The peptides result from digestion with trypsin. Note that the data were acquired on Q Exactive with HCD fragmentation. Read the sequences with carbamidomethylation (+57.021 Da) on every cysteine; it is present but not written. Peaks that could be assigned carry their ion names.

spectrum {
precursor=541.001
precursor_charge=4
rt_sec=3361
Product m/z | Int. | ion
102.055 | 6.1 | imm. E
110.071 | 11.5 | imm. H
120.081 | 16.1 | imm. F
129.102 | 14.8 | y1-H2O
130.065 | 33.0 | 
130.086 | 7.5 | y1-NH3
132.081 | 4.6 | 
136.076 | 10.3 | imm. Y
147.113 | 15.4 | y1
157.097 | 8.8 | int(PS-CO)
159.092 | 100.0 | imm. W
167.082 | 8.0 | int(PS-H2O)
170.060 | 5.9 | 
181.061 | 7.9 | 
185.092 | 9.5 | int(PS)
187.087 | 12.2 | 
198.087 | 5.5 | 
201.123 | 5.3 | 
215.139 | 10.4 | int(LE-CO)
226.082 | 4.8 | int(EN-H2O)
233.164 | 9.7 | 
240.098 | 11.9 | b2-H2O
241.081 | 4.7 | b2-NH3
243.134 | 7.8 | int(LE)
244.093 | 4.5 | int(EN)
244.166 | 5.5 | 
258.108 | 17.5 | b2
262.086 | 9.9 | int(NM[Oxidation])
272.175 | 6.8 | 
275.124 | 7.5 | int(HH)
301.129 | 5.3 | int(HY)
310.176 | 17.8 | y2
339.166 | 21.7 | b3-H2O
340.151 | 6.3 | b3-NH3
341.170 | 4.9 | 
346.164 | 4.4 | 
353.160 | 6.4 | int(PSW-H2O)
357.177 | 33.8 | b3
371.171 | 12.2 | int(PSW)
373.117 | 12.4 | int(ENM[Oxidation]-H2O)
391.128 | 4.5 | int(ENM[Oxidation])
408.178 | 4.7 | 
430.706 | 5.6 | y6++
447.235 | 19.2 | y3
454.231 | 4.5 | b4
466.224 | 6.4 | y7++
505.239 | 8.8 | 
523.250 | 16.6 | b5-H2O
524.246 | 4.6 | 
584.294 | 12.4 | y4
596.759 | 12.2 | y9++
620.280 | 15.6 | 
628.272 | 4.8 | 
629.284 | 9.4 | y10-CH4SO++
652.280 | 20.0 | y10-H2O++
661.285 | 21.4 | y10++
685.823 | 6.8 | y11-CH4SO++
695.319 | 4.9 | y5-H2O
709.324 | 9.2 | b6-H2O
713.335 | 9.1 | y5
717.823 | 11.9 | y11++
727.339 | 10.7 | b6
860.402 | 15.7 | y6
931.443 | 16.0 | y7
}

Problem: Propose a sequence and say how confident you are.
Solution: {"QEVPSWLENM[Oxidation]AFEHHYK": "99%"}

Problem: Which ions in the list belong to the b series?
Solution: b2, b3, b4 and b6.